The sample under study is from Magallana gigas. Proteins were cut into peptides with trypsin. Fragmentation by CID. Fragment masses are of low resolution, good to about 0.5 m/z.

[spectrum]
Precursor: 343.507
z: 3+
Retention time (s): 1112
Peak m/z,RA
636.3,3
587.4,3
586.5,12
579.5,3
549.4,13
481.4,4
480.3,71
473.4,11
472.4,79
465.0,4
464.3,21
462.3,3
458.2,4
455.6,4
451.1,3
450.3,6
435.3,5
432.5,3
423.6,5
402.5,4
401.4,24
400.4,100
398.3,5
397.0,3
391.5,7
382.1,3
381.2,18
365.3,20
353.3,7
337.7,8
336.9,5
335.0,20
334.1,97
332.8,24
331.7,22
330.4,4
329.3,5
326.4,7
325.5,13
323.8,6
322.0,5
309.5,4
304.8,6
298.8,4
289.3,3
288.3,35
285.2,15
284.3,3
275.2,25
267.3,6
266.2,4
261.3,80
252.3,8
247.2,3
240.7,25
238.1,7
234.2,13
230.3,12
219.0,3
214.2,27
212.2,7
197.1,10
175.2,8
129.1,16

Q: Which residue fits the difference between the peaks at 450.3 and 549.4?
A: Peak-to-peak difference 99.1; matches valine (V), residue mass 99.1.

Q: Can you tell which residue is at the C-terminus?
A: Lysine [K].

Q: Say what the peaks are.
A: {"y2 +SK": 234.2, "y3 +M": 365.3, "y4 +D": 480.3, "y4²⁺": 240.7, "y6 +GV": 636.3, "y7²⁺ +Y": 400.4, "y8²⁺ +K": 464.3, "b2 +TK": 230.3, "b3²⁺ +Y": 197.1, "b4 +G": 450.3, "b5 +V": 549.4, "b5²⁺": 275.2, "b6²⁺ +D": 332.8, "b7²⁺ +M": 398.3, "y1-H2O": 129.1, "prec-H2O³⁺": 337.7, "y4 13C": 481.4}

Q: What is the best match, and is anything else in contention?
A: TKYGVDMSK, probability 0.99

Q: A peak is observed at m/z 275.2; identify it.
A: The annotation at m/z 275.2 is b5²⁺, which stands for the first 5 residues (TKYGV), charge 2+.